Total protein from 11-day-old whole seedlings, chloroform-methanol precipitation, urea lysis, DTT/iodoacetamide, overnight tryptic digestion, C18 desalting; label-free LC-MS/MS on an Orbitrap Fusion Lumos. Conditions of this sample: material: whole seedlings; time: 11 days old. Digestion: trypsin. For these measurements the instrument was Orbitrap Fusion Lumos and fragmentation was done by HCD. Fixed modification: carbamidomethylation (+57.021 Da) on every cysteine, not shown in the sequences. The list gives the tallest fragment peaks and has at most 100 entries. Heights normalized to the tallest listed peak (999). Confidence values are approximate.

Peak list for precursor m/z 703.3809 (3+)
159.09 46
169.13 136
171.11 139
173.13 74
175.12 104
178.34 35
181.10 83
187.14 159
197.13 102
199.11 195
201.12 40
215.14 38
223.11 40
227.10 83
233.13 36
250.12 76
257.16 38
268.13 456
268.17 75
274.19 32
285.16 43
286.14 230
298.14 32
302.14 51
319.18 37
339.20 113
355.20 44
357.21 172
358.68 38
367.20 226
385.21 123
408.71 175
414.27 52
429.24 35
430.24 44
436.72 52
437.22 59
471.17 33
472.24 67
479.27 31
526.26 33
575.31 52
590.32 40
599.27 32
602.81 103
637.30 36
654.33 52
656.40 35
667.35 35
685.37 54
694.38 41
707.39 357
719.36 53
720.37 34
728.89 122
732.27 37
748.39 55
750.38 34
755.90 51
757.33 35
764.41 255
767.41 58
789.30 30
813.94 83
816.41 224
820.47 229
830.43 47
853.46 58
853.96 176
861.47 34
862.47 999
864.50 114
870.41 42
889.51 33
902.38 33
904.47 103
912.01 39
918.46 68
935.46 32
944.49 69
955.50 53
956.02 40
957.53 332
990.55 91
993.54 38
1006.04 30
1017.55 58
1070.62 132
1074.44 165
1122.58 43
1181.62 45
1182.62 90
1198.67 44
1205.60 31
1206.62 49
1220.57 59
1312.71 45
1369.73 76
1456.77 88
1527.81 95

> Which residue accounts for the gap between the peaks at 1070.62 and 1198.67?
Between the peaks lies a gap of 128.05, matching glutamine (Q), for which the residue mass is 128.06.

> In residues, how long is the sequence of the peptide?
The peptide is 20 residues long.

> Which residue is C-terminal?
Arginine, written R.

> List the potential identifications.
PTSVPVASGNQLHIGNYVVR
Estimated probability: 99%

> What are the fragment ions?
169.13 -> internal-VP-CO, 171.11 -> a2, 175.12 -> y1, 181.10 -> b2-H2O, 197.13 -> internal-VP, 199.11 -> b2, 257.16 -> y2-NH3, 268.13 -> b3-H2O, 268.17 -> internal-PVA, 274.19 -> y2, 285.16 -> internal-IGN, 286.14 -> b3, 355.20 -> internal-PVAS, 357.21 -> a4, 367.20 -> b4-H2O, 385.21 -> b4, 479.27 -> y8++, 526.26 -> internal-PVASGN, 685.37 -> y12++, 707.39 -> y6, 720.37 -> y13-NH3++, 728.89 -> y13++, 755.90 -> y14-NH3++, 764.41 -> y14++, 813.94 -> y15++, 820.47 -> y7, 853.46 -> y16-H2O++, 853.96 -> y16-NH3++, 862.47 -> y16++, 912.01 -> y17++, 957.53 -> y8, 1006.04 -> y19++, 1070.62 -> y9, 1198.67 -> y10, 1312.71 -> y11, 1369.73 -> y12, 1456.77 -> y13, 1527.81 -> y14

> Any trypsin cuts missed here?
No missed sites.

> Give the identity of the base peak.
Identity of m/z 862.47: y16++ - the last 16 residues (PVASGNQLHIGNYVVR), charge 2+.